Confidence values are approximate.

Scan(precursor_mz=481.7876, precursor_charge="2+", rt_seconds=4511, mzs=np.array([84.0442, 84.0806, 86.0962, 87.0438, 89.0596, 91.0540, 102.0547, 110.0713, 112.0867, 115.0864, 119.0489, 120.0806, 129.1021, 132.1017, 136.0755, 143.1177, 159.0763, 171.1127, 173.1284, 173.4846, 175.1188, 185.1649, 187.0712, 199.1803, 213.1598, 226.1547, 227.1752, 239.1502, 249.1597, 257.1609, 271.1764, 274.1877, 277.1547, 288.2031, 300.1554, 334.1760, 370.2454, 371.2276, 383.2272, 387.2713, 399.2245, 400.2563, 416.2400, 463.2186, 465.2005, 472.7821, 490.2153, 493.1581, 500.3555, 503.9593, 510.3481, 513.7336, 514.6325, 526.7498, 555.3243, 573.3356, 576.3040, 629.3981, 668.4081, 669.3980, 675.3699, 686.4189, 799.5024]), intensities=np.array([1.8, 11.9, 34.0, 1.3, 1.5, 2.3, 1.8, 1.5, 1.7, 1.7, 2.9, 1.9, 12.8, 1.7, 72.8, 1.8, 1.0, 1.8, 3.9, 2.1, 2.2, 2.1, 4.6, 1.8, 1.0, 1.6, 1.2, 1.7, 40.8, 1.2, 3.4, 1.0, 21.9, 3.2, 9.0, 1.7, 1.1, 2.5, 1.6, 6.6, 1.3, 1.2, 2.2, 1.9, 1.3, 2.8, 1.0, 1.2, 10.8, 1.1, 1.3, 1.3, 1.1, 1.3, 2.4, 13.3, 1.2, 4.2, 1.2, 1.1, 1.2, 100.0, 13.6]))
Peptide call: YLGELVRL
Confidence in the match: secure, 99%
PTMs: none | Elemental formula: C45H75N11O12 | Monoisotopic mass: 961.5597 Da | Matched intensity: 81% | Cleavages seen: 7 of 7 | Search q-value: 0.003 | Measured neutral mass: 961.561 Da | Residues whose order the peaks leave open: none
Interpreted peaks: 132.10 = y1; 288.20 = y2; 387.27 = y3; 500.36 = y4; 629.40 = y5; 686.42 = y6; 799.50 = y7; 400.26 = y7^2; 277.15 = b2; 334.18 = b3; 463.22 = b4; 576.30 = b5; 675.37 = b6; 416.24 = b7^2; 271.18 = y2-NH3; 370.25 = y3-NH3; 668.41 = y6-H2O; 669.40 = y6-NH3; 249.16 = a2; 472.78 = parent-H2O^2; 143.12 = internal-LG-CO; 159.08 = internal-GE-CO; 171.11 = internal-LG; 185.16 = internal-LV-CO; 187.07 = internal-GE; 213.16 = internal-LV; 300.16 = internal-LGE; 399.22 = internal-GELV; 84.04 = Imm-E-H2O; 86.10 = Imm-L/I; 102.05 = Imm-E; 112.09 = Imm-R-NH3; 136.08 = Imm-Y

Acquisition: Biological source: Homo sapiens. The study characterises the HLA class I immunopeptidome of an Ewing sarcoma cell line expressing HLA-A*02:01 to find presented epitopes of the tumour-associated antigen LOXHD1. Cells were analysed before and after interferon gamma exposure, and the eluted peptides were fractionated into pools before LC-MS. Sample details: run type: fraction series; strain: SK-N-MC expressing HLA-A*02:01; material: cells; health: Ewing sarcoma; treatment: interferon gamma; dose: 100 IU/mL; time: 24 h; extract: HLA class I peptides (bb7.2 immunoprecipitation); fraction: 8. Measurement was carried out with no protease digestion. MS2 spectra: HCD, acquired on Orbitrap Fusion.